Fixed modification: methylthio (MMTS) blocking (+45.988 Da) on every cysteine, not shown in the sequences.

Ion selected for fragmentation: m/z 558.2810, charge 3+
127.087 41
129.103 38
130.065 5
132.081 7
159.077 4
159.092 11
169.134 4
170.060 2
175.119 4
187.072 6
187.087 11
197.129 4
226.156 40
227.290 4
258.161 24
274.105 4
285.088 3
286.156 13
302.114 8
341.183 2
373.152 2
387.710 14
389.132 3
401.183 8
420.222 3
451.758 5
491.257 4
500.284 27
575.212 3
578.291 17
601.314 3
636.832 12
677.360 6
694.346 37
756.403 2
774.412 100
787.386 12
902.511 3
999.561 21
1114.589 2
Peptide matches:
* VWDASDPKPVSASSAR - secure, 99%
Theoretical neutral mass: 1671.8216 Da
Error: -0.3 ppm
Share of listed intensity explained: 78%
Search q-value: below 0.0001
Measured neutral mass: 1671.821 Da
Residues whose order the peaks leave open: S13-A15
Fragment annotation:
mz,ion
175.12,y1
420.22,y4
491.26,y5
578.29,y6
677.36,y7
774.41,y8
387.71,y8++
902.51,y9
451.76,y9++
999.56,y10
500.28,y10++
1114.59,y11
601.31,y12++
636.83,y13++
694.35,y14++
787.39,y15++
286.16,b2
401.18,b3
756.40,y8-H2O
258.16,a2
159.08,internal-AS
169.13,internal-PV-CO
187.07,internal-DA
197.13,internal-PV
226.16,internal-PK
274.11,internal-DAS
302.11,internal-WD
341.18,internal-DPK
373.15,internal-WDA
389.13,internal-DASD
159.09,imm W

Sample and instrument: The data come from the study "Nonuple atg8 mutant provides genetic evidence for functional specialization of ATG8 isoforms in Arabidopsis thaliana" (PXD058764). The sample originates from Arabidopsis thaliana. The study tests whether the nine ATG8 isoforms of Arabidopsis thaliana have specialised functions, using a nonuple atg8 mutant complemented with single isoforms. Proximity labelling proteomics (TurboID fused to ATG8A or ATG8H, with TurboID alone as control) in seedlings under nitrogen starvation or control medium identifies isoform-specific interactors. Sample details: strain: Col-0; material: seedlings, 7-day-old; extract: streptavidin pull-down of biotinylated proteins, on-bead trypsin digest. Protein digestion was performed with trypsin. How were the spectra acquired? On Orbitrap Exploris 480, using HCD.